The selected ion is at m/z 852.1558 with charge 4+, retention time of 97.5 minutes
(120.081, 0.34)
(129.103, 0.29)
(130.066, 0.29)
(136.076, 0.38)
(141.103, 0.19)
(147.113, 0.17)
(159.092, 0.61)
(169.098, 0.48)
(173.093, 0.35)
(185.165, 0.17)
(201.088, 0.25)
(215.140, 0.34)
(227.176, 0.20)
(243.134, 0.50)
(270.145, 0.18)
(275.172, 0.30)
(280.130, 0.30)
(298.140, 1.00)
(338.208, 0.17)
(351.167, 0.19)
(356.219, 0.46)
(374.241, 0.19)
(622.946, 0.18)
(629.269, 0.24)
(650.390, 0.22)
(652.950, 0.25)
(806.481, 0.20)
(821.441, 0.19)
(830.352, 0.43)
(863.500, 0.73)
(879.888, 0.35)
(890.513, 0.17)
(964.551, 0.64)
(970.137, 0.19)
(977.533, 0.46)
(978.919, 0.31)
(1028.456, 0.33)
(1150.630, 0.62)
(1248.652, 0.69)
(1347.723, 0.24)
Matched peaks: y1-H2O at 129.103; imm(Y) at 136.076; int. AP-CO at 141.103; y1 at 147.113; imm(W) at 159.092; int. AP at 169.098; a2 at 173.093; b2 at 201.088; a3 at 270.145; y3 at 275.172; b3-H2O at 280.130; b3 at 298.140; b4-H2O at 351.167; y4 at 374.241; y6 at 650.390; y8 at 806.481; y9 at 863.500; y10 at 964.551; y27(3+) at 970.137; y11 at 1150.630
Interpretation: EAPAEPGGEAQEHWVHEAC(cam)AVWTGGVYLVAGK
Confidence: 0.90
Modified residues: carbamidomethylation on C19 | Elemental formula: C152H221N41O47S | Error: +1.7 ppm | Intensity explained: 54% | From protein: Retinoic acid-induced protein 1 (RAI1, Q7Z5J4) | Residues: 1810-1841 | Species: Homo sapiens | Precursor neutral mass: 3404.594 Da

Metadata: The biological source of the sample is Homo sapiens. Sample conditions: material: bladder tissue; method: LC-MS/MS, Q Exactive HF. Proteins were digested with trypsin. The data were collected using HCD fragmentation.